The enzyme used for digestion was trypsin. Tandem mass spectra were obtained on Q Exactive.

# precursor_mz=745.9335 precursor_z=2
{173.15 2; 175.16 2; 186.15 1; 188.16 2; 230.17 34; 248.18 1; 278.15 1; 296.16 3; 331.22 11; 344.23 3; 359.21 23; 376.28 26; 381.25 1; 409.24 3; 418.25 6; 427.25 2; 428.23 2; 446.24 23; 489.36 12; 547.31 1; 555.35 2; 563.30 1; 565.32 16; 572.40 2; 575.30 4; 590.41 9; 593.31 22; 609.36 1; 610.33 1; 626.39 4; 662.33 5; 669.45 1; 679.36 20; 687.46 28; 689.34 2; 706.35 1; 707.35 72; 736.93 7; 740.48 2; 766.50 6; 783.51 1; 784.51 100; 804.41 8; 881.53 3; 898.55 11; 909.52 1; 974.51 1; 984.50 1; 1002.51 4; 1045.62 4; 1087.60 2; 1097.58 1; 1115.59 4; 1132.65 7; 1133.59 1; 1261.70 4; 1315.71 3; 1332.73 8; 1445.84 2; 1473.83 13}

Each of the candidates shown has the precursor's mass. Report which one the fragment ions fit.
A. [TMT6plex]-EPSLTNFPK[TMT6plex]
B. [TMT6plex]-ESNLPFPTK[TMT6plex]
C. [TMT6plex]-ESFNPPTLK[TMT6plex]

Answer: C
Matched ions (b and y): 5 for A, 6 for B and 16 for C.

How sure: 99%
Labelled peaks: 230.17 intact tag, 278.15 int(PPT-H2O), 296.16 int(PPT), 331.22 a1, 344.23 y4²⁺, 359.21 b1, 376.28 y1, 409.24 int(PPTL), 418.25 a2, 428.23 b2-H2O, 446.24 b2, 489.36 y2, 565.32 a3, 572.40 y3-H2O, 575.30 b3-H2O, 590.41 y3, 593.31 b3, 669.45 y4-H2O, 679.36 a4, 687.46 y4, 689.34 b4-H2O, 707.35 b4, 736.93 precursor-H2O²⁺, 766.50 y5-H2O, 784.51 y5, 804.41 b5, 881.53 y6-NH3, 898.55 y6, 974.51 a7, 984.50 b7-H2O, 1002.51 b7, 1045.62 y7, 1087.60 a8, 1097.58 b8-H2O, 1115.59 b8, 1132.65 y8